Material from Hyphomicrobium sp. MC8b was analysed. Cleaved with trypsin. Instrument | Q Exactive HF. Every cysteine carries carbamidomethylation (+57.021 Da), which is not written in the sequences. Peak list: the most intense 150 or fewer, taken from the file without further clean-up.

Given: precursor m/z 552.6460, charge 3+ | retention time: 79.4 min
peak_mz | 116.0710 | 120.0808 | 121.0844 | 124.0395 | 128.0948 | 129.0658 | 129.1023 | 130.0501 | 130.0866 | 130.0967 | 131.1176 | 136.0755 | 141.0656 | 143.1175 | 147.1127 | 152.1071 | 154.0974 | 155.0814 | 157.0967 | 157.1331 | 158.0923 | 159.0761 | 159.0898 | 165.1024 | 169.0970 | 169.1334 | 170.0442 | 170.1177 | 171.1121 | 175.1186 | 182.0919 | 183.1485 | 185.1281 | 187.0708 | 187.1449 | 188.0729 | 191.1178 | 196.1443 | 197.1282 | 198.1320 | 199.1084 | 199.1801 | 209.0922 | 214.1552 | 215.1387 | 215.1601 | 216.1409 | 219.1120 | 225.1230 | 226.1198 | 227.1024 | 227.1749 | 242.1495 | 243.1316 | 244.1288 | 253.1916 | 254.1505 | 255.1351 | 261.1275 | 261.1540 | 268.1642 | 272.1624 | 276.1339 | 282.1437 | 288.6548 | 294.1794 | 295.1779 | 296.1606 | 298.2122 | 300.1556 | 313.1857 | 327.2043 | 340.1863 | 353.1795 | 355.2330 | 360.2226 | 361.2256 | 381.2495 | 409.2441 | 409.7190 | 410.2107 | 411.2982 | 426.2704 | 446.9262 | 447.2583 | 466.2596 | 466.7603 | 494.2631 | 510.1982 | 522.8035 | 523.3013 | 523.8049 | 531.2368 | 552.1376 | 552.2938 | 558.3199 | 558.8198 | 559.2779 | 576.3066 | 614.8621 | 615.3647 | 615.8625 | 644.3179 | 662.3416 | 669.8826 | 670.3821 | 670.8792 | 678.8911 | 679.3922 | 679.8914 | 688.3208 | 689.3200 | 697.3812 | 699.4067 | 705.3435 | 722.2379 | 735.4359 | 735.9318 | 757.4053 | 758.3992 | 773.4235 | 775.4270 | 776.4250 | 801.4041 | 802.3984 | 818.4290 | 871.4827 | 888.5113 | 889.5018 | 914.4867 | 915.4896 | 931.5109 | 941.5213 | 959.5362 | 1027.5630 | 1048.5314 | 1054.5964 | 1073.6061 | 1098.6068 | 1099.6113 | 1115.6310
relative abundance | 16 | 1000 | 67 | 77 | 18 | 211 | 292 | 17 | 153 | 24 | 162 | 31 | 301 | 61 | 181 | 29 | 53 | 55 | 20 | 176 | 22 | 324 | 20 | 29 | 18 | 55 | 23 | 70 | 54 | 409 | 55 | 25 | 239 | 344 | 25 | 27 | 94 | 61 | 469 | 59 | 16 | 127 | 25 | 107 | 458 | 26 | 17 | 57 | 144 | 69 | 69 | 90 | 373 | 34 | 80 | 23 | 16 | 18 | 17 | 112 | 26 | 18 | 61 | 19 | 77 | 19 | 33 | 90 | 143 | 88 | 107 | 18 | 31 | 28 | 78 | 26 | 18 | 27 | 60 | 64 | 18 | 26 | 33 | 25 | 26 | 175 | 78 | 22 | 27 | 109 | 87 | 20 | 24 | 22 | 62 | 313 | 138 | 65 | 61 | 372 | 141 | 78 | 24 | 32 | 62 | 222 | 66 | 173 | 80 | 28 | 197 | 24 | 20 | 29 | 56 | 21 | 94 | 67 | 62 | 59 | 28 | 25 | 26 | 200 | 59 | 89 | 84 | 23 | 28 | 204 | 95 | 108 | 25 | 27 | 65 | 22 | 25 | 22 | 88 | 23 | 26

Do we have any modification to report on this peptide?
No, none.

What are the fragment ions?
  175.12 y1
  576.31 y4
  288.65 y4^2+
  705.34 y5
  353.18 y5^2+
  818.43 y6
  409.72 y6^2+
  931.51 y7
  466.26 y7^2+
  522.80 y8^2+
  1115.63 y9
  558.32 y9^2+
  614.86 y10^2+
  678.89 y11^2+
  735.44 y12^2+
  187.07 b2
  300.16 b3
  158.09 y1-NH3
  559.28 y4-NH3
  688.32 y5-NH3
  801.40 y6-NH3
  914.49 y7-NH3
  1027.56 y8-NH3
  1098.61 y9-NH3
  669.88 y11-H2O^2+
  670.38 y11-NH3^2+
  282.14 b3-H2O
  159.08 a2
  272.16 a3
  298.21 internal-LAI
  313.19 internal-QLA
  355.23 internal-LQL
  411.30 internal-LAIL
  426.27 internal-LQLA
  531.24 internal-ENMR
  188.07 b2 M+1
  466.76 y7^2+ M+1
  523.30 y8^2+ M+1
  523.80 y8^2+ M+2
  558.82 y9^2+ M+1
  615.36 y10^2+ M+1
  615.86 y10^2+ M+2
  670.88 y11-NH3^2+ M+1
  679.39 y11^2+ M+1
  679.89 y11^2+ M+2
  689.32 y5-NH3 M+1
  735.93 y12^2+ M+1
  915.49 y7-NH3 M+1
  1099.61 y9-NH3 M+1

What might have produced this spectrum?
GELQLAILIENMRR
Assignment confidence: 99%

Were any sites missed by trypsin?
1 missed, following R13.